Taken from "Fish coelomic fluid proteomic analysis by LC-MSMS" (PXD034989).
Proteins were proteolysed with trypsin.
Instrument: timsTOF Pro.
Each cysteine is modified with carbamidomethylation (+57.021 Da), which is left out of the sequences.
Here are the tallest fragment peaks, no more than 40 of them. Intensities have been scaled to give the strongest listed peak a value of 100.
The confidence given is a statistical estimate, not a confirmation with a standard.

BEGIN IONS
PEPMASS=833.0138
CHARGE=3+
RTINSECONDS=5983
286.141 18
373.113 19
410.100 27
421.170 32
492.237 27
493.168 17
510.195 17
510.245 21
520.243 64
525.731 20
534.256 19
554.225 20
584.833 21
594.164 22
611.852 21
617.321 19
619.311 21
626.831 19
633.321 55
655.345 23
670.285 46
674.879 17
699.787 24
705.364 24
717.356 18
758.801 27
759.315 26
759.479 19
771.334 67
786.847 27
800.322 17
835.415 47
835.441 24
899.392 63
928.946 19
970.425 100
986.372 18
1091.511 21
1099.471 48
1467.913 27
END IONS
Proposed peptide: AYGEVLTSCCGEAEAQTCFDTK, probable, 90%
Modifications: only the fixed ones
Molecular formula: C102H157N27O40S3
Calculated mass: 2496.0243 Da
Intensity explained: 44%
Backbone bonds with an ion: 9 of 21
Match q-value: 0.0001
Order not shown by the fragments: A1-E4, T7-C9, C10-A13, C18-K22
What each peak is: GEV internal = 286.141 | b4 = 421.170 | b5 = 520.243 | b6 = 633.321 | y5 = 670.285 | y13++ = 758.801 | y6 = 771.334 | y7 = 899.392 | y8 = 970.425 | y9 = 1099.471